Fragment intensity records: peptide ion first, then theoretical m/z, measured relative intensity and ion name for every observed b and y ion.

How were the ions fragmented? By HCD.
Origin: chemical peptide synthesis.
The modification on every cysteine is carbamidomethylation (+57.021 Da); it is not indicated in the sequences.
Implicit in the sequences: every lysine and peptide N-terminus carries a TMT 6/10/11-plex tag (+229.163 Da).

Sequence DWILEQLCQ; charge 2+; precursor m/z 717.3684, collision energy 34
	147.076;60 y1
	307.107;89 y2
	345.197;23 b1
	420.191;8 y3
	531.276;44 b2
	644.361;100 b3
	757.445;80 b4
	886.487;73 b5
	1014.546;92 b6
	1127.630;21 b7
	1287.661;5 b8

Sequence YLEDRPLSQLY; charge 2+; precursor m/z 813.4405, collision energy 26
	182.081;4 y1
	295.165;9 y2
	393.234;22 b1
	423.224;2 y3
	453.748;5 b5++
	506.318;11 b2
	510.256;2 y4
	558.816;6 b7++
	602.332;8 b8++
	635.360;26 b3
	666.361;46 b9++
	720.393;14 y6
	722.904;100 b10++
	750.387;59 b4
	876.494;59 y7
	906.488;14 b5
	991.521;27 y8
	1116.625;3 b7
	1120.563;13 y9
	1233.647;25 y10
	1331.716;5 b9

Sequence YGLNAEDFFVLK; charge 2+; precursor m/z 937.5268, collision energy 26
	376.276;89 y1
	393.234;46 b1
	450.255;16 b2
	489.360;64 y2
	563.339;36 b3
	588.428;25 y3
	677.382;27 b4
	735.497;22 y4
	748.419;21 b5
	877.462;26 b6
	882.565;96 y5
	992.489;100 b7
	997.592;27 y6
	1126.635;16 y7
	1139.557;17 b8
	1197.672;15 y8
	1286.625;21 b9
	1311.715;22 y9
	1385.694;41 b10
	1424.799;5 y10
	1481.820;22 y11
	1498.778;28 b11

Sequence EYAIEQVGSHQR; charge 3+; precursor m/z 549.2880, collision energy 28
	175.119;5 y1
	220.622;4 y3++
	264.138;4 y4++
	292.649;14 y5++
	303.178;8 y2
	342.183;14 y6++
	359.213;2 b1
	406.212;6 y7++
	440.236;7 y3
	470.733;8 y8++
	522.276;10 b2
	527.268;14 y4
	584.290;100 y5
	593.313;70 b3
	672.343;2 b10++
	683.358;35 y6
	706.397;57 b4
	736.373;2 b11++
	811.417;16 y7
	835.440;28 b5
	940.460;8 y8
	963.498;20 b6
	1062.567;2 b7

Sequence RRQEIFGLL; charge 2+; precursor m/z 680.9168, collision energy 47
	132.102;29 y1
	245.186;20 y2
	302.207;5 y3
	400.240;100 b4++
	456.782;12 b5++
	530.317;12 b6++
	542.372;7 b2
	558.827;20 b7++
	670.431;5 b3
	799.474;5 b4
	975.562;5 y8

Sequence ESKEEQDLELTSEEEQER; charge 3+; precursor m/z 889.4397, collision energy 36
	175.119;26 y1
	304.162;2 y2
	359.213;10 b1
	402.255;3 b3++
	432.220;10 y3
	446.245;2 b2
	466.776;10 b4++
	531.298;17 b5++
	561.263;11 y4
	595.327;11 b6++
	652.840;100 b7++
	690.305;10 y5
	709.382;23 b8++
	773.904;59 b9++
	819.348;5 y6
	830.446;21 b10++
	880.970;16 b11++
	906.380;16 y7
	924.486;2 b12++
	989.007;4 b13++
	1007.428;26 y8
	1053.528;6 b14++
	1061.588;2 b5
	1118.049;4 b15++
	1120.512;23 y9
	1154.553;6 y17++
	1189.646;2 b6
	1246.600;11 b17++
	1249.554;14 y10
	1304.673;5 b7
	1362.638;23 y11
	1477.665;4 y12
	1546.800;2 b9
	1605.724;3 y13
	1734.766;1 y14

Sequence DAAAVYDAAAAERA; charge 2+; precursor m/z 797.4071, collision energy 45
	246.156;27 y2
	345.197;74 b1
	375.199;6 y3
	416.234;61 b2
	446.236;7 y4
	487.271;77 b3
	517.273;8 y5
	558.308;100 b4
	588.310;48 y6
	657.377;68 b5
	659.347;54 y7
	820.440;4 b6
	935.467;29 b7
	937.437;5 y9
	1006.504;7 b8
	1036.506;5 y10
	1107.543;3 y11
	1178.580;9 y12
	1249.617;6 y13

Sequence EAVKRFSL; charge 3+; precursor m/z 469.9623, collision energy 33
	132.102;41 y1
	219.134;67 y2
	359.213;36 b1
	366.202;6 y3
	430.250;56 b2
	440.284;6 y5++
	443.792;100 b4++
	489.819;7 y6++
	521.842;6 b5++
	525.337;39 y7++
	529.318;6 b3

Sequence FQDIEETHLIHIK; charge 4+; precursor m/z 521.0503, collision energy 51
	313.713;7 y3++
	364.236;11 y7+++
	376.276;71 y1
	377.239;44 b1
	489.360;45 y2
	505.297;33 b2
	620.324;100 b3
	626.419;25 y3
	733.408;6 b4
	739.503;10 y4
	852.587;2 y5
	862.451;5 b5
	991.493;4 b6
	1092.541;2 b7

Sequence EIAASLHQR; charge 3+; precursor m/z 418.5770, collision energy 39
	175.119;67 y1
	220.622;43 y3++
	277.164;7 y4++
	303.178;41 y2
	320.680;6 y5++
	359.213;82 b1
	440.236;69 y3
	472.297;100 b2
	543.334;87 b3
	553.320;23 y4
	614.371;51 b4
	640.353;27 y5
	701.403;31 b5
	711.390;18 y6
	782.427;7 y7

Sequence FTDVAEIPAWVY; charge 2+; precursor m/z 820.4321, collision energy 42
	182.081;2 y1
	281.150;2 y2
	377.239;7 b1
	478.286;4 b2
	593.313;47 b3
	692.382;32 b4
	763.419;43 b5
	892.461;100 b6
	1005.545;25 b7
	1102.598;2 b8
	1173.635;3 b9

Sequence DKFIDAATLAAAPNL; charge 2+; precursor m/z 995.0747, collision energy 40
	132.102;3 y1
	246.145;42 y2
	343.198;66 y3
	345.197;20 b1
	414.235;6 y4
	610.358;100 b7++
	660.882;80 b8++
	702.455;17 b2
	717.424;14 b9++
	752.942;6 b10++
	849.523;14 b3
	962.608;8 b4
	1077.635;35 b5
	1148.672;12 b6
	1219.709;11 b7
	1320.756;6 b8
	1433.840;3 b9
	1504.878;5 b10